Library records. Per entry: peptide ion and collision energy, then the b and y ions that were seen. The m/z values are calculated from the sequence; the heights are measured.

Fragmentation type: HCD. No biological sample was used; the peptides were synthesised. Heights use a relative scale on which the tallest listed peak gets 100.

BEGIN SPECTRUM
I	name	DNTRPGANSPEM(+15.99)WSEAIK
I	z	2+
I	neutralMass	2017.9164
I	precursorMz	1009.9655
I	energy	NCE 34
#MZ | Relative % | Annotation
147.113 | 5 | y1
260.197 | 5 | y2
331.234 | 5 | y3
460.277 | 3 | y4
487.226 | 11 | b4
547.309 | 6 | y5
826.380 | 5 | b8
913.412 | 7 | b9
1009.466 | 100 | y8
1010.465 | 72 | b10
1139.508 | 12 | b11
1286.543 | 5 | b12
END SPECTRUM

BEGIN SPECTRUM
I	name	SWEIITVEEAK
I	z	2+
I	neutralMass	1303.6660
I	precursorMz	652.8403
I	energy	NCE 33
#MZ | Relative % | Annotation
147.113 | 12 | y1
218.150 | 14 | y2
274.119 | 100 | b2
347.193 | 13 | y3
403.161 | 56 | b3
476.235 | 24 | y4
516.245 | 9 | b4
575.304 | 19 | y5
676.351 | 54 | y6
789.435 | 62 | y7
902.519 | 40 | y8
1031.562 | 58 | y9
END SPECTRUM

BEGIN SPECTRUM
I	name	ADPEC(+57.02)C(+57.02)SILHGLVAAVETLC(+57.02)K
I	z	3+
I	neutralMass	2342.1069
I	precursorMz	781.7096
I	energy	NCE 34
#MZ | Relative % | Annotation
147.113 | 92 | y1
187.071 | 43 | b2
284.124 | 23 | b3
307.143 | 100 | y2
420.228 | 33 | y3
521.275 | 56 | y4
649.350 | 33 | y12^2
650.318 | 38 | y5
749.386 | 47 | y6
820.423 | 63 | y7
891.460 | 81 | y8
965.981 | 32 | y17^2
990.529 | 48 | y9
1079.029 | 45 | y19^2
1160.634 | 88 | y11
1297.693 | 35 | y12
END SPECTRUM

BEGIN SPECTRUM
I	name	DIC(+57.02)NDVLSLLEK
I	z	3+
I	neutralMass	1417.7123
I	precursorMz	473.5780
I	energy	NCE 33
#MZ | Relative % | Annotation
147.113 | 24 | y1
229.118 | 23 | b2
276.155 | 49 | y2
389.149 | 29 | b3
389.239 | 56 | y3
502.324 | 32 | y4
503.192 | 8 | b4
589.356 | 100 | y5
618.219 | 42 | b5
702.440 | 90 | y6
717.287 | 7 | b6
END SPECTRUM

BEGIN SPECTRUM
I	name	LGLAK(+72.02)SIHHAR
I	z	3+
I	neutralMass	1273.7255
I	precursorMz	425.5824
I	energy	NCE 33
#MZ | Relative % | Annotation
171.113 | 30 | b2
175.119 | 22 | y1
192.111 | 2 | y3^2
246.156 | 21 | y2
260.641 | 9 | y4^2
284.197 | 3 | b3
317.183 | 4 | y5^2
360.699 | 11 | y6^2
383.215 | 47 | y3
460.757 | 33 | y7^2
496.275 | 42 | y8^2
520.274 | 56 | y4
552.817 | 7 | y9^2
581.328 | 20 | y10^2
633.358 | 25 | y5
720.390 | 100 | y6
920.506 | 27 | y7
991.543 | 27 | y8
END SPECTRUM

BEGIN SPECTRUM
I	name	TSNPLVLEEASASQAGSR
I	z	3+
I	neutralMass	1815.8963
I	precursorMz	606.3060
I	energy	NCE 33
#MZ | Relative % | Annotation
175.119 | 31 | y1
189.087 | 14 | b2
262.151 | 7 | y2
303.130 | 6 | b3
303.154 | 3 | y6^2
319.172 | 24 | y3
390.210 | 47 | y4
400.183 | 7 | b4
513.267 | 14 | b5
518.268 | 25 | y5
605.300 | 100 | y6
612.335 | 29 | b6
676.337 | 57 | y7
725.419 | 7 | b7
763.369 | 90 | y8
834.406 | 37 | y9
854.462 | 40 | b8
963.449 | 26 | y10
983.504 | 5 | b9
1054.542 | 7 | b10
1092.492 | 14 | y11
1205.576 | 11 | y12
1304.644 | 5 | y13
END SPECTRUM

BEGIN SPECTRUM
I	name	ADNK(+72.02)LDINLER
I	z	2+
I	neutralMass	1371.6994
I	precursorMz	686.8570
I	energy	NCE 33
#MZ | Relative % | Annotation
175.119 | 48 | y1
187.071 | 6 | b2
301.114 | 9 | b3
304.162 | 8 | y2
417.246 | 7 | y3
501.230 | 27 | b4
531.289 | 26 | y4
536.803 | 3 | y8^2
593.825 | 1 | y9^2
614.314 | 3 | b5
644.373 | 38 | y5
651.338 | 1 | y10^2
729.341 | 2 | b6
759.400 | 100 | y6
872.484 | 99 | y7
1072.600 | 21 | y8
1186.643 | 6 | y9
1198.595 | 1 | b10
1301.670 | 2 | y10
END SPECTRUM

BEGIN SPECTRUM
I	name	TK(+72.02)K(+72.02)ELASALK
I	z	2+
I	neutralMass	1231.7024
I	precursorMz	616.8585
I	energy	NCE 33
#MZ | Relative % | Annotation
147.113 | 25 | y1
260.197 | 27 | y2
302.171 | 34 | b2
331.234 | 8 | y3
372.711 | 1 | b5^2
408.229 | 1 | b6^2
418.266 | 17 | y4
451.745 | 1 | b7^2
466.277 | 3 | y8^2
489.303 | 15 | y5
502.287 | 13 | b3
566.335 | 16 | y9^2
602.387 | 18 | y6
631.330 | 6 | b4
731.430 | 38 | y7
744.414 | 2 | b5
815.451 | 2 | b6
931.546 | 100 | y8
973.520 | 1 | b8
1131.662 | 4 | y9
END SPECTRUM

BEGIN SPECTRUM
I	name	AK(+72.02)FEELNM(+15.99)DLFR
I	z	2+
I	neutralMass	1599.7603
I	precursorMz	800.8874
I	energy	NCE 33
#MZ | Relative % | Annotation
175.119 | 38 | y1
272.160 | 100 | b2
322.187 | 14 | y2
419.229 | 20 | b3
435.271 | 24 | y3
526.242 | 3 | b8^2
548.271 | 2 | b4
550.298 | 9 | y4
697.334 | 8 | y5
811.377 | 22 | y6
924.461 | 22 | y7
1053.503 | 21 | y8
1182.546 | 24 | y9
1329.614 | 51 | y10
END SPECTRUM

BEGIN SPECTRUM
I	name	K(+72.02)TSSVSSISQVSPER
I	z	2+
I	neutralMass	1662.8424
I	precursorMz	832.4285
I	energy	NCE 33
#MZ | Relative % | Annotation
175.119 | 18 | y1
302.171 | 28 | b2
304.162 | 1 | y2
375.187 | 1 | b7^2
389.203 | 13 | b3
401.214 | 14 | y3
476.235 | 3 | b4
488.246 | 28 | y4
539.275 | 3 | b10^2
545.280 | 3 | y10^2
575.304 | 3 | b5
587.315 | 9 | y5
715.373 | 7 | y6
802.405 | 34 | y7
915.489 | 12 | y8
1002.521 | 23 | y9
1089.553 | 100 | y10
1188.622 | 19 | y11
1275.654 | 20 | y12
1362.686 | 54 | y13
1463.734 | 13 | y14
END SPECTRUM

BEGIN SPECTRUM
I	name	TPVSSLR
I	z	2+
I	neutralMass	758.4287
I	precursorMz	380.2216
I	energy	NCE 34
#MZ | Relative % | Annotation
175.119 | 48 | y1
199.108 | 100 | b2
288.203 | 3 | y2
298.176 | 1 | b3
385.208 | 2 | b4
END SPECTRUM

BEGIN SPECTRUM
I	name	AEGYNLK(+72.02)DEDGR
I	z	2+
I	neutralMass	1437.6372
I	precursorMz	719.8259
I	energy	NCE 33
#MZ | Relative % | Annotation
175.119 | 16 | y1
201.087 | 28 | b2
232.140 | 35 | y2
258.108 | 30 | b3
347.167 | 7 | y3
421.172 | 2 | b4
452.722 | 3 | y7^2
476.210 | 20 | y4
509.744 | 2 | y8^2
535.215 | 3 | b5
591.237 | 60 | y5
648.299 | 4 | b6
791.353 | 100 | y6
904.437 | 44 | y7
1018.480 | 72 | y8
1181.543 | 10 | y9
1238.565 | 45 | y10
END SPECTRUM

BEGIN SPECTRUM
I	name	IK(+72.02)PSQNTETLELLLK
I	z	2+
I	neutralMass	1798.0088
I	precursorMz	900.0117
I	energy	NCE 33
#MZ | Relative % | Annotation
147.113 | 21 | y1
260.197 | 16 | y2
314.207 | 62 | b2
373.281 | 12 | y3
486.365 | 12 | y4
536.269 | 2 | b9^2
615.408 | 12 | y5
728.492 | 11 | y6
743.412 | 38 | y13^2
829.539 | 18 | y7
843.470 | 5 | y14^2
958.582 | 12 | y8
1059.630 | 14 | y9
1071.532 | 5 | b9
1173.672 | 25 | y10
1301.731 | 7 | y11
1313.658 | 3 | b11
1388.763 | 16 | y12
1485.816 | 100 | y13
END SPECTRUM

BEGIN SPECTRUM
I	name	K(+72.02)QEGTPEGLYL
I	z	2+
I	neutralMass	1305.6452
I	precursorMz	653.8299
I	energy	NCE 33
#MZ | Relative % | Annotation
132.102 | 12 | y1
295.165 | 100 | y2
329.182 | 32 | b2
421.698 | 8 | b7^2
450.209 | 9 | b8^2
458.225 | 13 | b3
515.246 | 8 | b4
616.294 | 36 | b5
691.366 | 11 | y6
899.411 | 41 | b8
1012.495 | 17 | b9
END SPECTRUM